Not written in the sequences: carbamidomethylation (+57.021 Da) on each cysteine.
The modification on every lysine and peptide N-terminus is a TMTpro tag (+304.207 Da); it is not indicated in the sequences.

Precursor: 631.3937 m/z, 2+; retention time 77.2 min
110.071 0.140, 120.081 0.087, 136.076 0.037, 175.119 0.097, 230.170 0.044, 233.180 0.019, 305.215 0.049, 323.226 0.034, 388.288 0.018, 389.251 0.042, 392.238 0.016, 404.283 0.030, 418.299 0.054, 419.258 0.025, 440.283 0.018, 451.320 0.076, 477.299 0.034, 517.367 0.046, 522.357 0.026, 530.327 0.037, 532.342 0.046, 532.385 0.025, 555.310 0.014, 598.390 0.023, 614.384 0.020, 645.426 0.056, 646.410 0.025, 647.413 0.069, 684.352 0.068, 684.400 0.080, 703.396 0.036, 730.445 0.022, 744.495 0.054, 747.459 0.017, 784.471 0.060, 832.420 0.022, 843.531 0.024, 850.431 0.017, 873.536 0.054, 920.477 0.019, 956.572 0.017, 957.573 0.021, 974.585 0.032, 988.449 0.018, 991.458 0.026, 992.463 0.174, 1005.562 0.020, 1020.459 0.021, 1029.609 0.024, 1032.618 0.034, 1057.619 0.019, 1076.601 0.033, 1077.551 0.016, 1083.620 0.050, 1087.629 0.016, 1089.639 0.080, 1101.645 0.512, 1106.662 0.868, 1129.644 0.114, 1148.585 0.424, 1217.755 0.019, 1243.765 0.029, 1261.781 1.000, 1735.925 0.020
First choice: NLLVETIR
Conf.: 90%
Lower-ranked matches: none found
Chemical formula: C50[13C]7H101N13[15N]2O16; Theoretical neutral mass: 1260.7726 Da; Precursor error: +0.2 ppm; Cleavages seen: 7 of 7; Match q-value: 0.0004; Source protein: C-type lectin domain containing 16A (Clec16a, A0A8I5ZW56); Residues: 45-52; Precursor neutral mass: 1260.773 Da
Explained peaks: 1261.78 -> parent; 175.12 -> y1; 645.43 -> b3; 744.50 -> b4; 873.54 -> b5; 305.22 -> whole tag; 532.34 -> b2; 389.25 -> y3; 974.59 -> b6; 419.26 -> b1; 843.53 -> y7; 730.45 -> y6; 956.57 -> b6-H2O

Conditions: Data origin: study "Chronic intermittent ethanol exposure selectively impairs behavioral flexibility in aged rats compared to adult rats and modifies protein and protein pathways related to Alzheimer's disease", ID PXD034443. Sampled organism(s): Rattus norvegicus. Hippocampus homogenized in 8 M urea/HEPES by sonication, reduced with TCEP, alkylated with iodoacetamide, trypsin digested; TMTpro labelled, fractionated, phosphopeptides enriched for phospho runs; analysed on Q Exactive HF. Sample details: material: hippocampus; time: young adult (8 weeks old at start); tmt mix: ethanol gavage and water gavage rats; fraction: 7. The proteins underwent trypsin digestion. Data acquired on Q Exactive HF.